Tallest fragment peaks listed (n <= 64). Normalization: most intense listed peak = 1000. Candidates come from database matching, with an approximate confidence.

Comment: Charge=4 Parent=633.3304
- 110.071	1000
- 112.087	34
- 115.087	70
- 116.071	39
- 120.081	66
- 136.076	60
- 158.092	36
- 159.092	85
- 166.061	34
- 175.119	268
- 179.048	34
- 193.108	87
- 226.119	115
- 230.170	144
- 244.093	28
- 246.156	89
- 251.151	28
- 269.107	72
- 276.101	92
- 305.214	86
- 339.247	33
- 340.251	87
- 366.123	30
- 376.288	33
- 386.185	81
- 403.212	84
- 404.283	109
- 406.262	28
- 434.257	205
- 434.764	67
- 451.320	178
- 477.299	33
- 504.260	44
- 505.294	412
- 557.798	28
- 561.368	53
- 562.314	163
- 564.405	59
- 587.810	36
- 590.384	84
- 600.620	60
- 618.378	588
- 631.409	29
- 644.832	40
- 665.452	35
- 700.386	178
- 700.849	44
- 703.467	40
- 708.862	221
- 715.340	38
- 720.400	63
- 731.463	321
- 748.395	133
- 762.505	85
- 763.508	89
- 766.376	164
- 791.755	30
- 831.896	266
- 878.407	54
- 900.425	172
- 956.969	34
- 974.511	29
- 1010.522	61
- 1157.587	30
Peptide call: [TMTpro]-EALIHMDQNFGNRPVTPMR
Probability: 0.99
Calculated mass: 2529.2905 Da; Share of listed intensity explained: 69%; Cleavages seen: 13 of 18; Taxon: Homo sapiens; Order taken from the database: F10-R13, P14-V15, P17-M18
Fragment assignments: 110.071 imm. H, 618.378 b3, 505.294 b2, 731.463 b4, 175.119 y1, 831.896 y14++, 708.862 y12++, 434.257 b1, 700.386 y6, 900.425 y15++, 766.376 y13++, 305.214 intact tag, 403.212 y3, 590.384 a3, 386.185 y3-NH3, 269.107 internal-HM, 434.764 b5++, 120.081 imm. F, 1010.522 y9-NH3, 600.620 y15+++, 504.260 y4, 703.467 a4, 644.832 y11++, 158.092 y1-NH3, 587.810 y10++, 112.087 imm. R-NH3, 956.969 y16++, 477.299 a2, 1157.587 y10-NH3, 244.093 internal-DQ, 557.798 b7++, 251.151 internal-IH, 406.262 a1

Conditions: Source species: Homo sapiens. Proteins were subjected to digestion with trypsin. Fragment spectra were generated by HCD and measured on Orbitrap Exploris 480.